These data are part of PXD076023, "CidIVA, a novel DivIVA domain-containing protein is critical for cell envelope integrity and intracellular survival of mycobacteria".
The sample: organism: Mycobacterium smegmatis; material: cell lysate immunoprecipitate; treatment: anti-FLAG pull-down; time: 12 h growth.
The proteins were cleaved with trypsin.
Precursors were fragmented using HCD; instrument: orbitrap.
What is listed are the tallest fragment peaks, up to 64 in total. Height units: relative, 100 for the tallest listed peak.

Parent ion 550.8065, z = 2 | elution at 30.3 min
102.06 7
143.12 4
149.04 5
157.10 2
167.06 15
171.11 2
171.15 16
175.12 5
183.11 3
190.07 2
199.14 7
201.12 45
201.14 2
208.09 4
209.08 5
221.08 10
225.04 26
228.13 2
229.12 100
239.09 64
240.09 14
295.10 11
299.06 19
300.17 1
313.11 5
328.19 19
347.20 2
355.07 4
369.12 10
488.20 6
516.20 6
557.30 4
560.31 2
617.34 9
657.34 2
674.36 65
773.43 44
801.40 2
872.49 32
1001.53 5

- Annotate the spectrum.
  {"Imm-E": 102.06, "int(VA-CO)": 143.12, "int(VG)": 157.10, "int(VA)": 171.11, "int(VV-CO)": 171.15, "y1": 175.12, "int(VV)": 199.14, "a2": 201.12, "b2": 229.12, "y6-H2O++": 300.17, "b3": 328.19, "y3": 347.20, "y5": 560.31, "y6": 617.34, "y7-NH3": 657.34, "y7": 674.36, "y8": 773.43, "y9": 872.49, "y10": 1001.53}

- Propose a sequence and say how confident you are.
  VEVVGGNVATR, 99%

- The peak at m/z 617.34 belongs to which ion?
  Peak at m/z 617.34, assigned y6: the last 6 residues (GNVATR), charge 1+.

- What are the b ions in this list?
  b2 and b3.

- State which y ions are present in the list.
  y1, y3, y5, y6, y7, y8, y9 and y10.